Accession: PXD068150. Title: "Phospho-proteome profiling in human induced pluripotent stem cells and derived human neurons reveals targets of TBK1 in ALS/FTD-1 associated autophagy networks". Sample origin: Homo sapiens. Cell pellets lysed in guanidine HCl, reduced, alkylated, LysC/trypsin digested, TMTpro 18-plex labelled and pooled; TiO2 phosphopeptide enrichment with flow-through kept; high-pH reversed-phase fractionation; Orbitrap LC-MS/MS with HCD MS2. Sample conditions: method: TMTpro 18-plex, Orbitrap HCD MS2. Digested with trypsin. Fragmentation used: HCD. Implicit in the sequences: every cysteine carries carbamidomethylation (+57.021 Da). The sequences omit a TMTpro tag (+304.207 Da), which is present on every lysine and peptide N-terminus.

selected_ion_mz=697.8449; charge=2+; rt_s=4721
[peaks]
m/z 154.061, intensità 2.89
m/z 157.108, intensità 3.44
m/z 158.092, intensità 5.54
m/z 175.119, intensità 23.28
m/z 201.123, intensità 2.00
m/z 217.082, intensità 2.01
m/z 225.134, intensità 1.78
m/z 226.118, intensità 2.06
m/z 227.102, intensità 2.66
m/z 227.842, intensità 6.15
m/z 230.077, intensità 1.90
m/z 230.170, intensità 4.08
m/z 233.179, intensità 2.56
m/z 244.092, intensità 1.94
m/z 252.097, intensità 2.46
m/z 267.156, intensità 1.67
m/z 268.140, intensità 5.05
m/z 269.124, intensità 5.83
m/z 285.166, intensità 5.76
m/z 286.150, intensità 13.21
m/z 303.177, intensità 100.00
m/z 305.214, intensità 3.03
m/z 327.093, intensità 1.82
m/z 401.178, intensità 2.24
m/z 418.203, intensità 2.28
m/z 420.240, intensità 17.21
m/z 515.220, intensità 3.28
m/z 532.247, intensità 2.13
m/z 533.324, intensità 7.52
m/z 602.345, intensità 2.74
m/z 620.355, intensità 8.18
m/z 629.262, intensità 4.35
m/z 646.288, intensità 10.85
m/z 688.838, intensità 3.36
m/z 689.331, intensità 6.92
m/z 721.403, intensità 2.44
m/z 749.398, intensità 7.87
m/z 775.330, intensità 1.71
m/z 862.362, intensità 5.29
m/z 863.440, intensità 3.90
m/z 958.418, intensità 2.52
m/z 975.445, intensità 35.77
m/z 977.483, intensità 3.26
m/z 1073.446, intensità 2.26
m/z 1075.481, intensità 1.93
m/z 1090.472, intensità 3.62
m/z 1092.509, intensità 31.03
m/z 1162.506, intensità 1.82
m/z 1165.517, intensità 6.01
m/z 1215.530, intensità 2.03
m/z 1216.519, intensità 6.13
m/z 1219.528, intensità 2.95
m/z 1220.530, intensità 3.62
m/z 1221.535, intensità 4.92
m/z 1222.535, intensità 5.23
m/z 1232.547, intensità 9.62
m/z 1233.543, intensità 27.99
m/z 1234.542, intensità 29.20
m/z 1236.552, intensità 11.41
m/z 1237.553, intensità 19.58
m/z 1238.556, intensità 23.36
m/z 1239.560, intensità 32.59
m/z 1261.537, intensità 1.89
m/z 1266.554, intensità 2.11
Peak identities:
y1 +R 175.119
y2 +Q 303.177
y3 +D 418.203
y4 +N 532.247
y5 +N 646.288
y6 +E 775.330
y7 +S 862.362
y8 +L 975.445
b1 +D 420.240
b2 +L 533.324
b3 +S 620.355
b4 +E 749.398
b5 +N 863.440
b6 +N 977.483
b7 +D 1092.509
y1-H2O 157.108
y1-NH3 158.092
y2-H2O 285.166
y2-NH3 286.150
y3-NH3 401.178
y4-NH3 515.220
y5-NH3 629.262
y8-NH3 958.418
b3-H2O 602.345
b7-NH3 1075.481
a4 721.403
prec-H2O++ 688.838
prec-NH3++ 689.331
int. LS 201.123
int. SE 217.082
int. ND 230.077
int. EN 244.092
whole tag 305.214
Best match: DLSENNDQR (prob. 99%)
PTMs: only the fixed ones
Formula: C49[13C]7H92N16[15N]2O23
Precursor error: -0.4 ppm
Bond coverage: 8 of 8
Protein: Golgi membrane protein 1 (GOLM1, Q8NBJ4)
Measured neutral mass: 1393.675 Da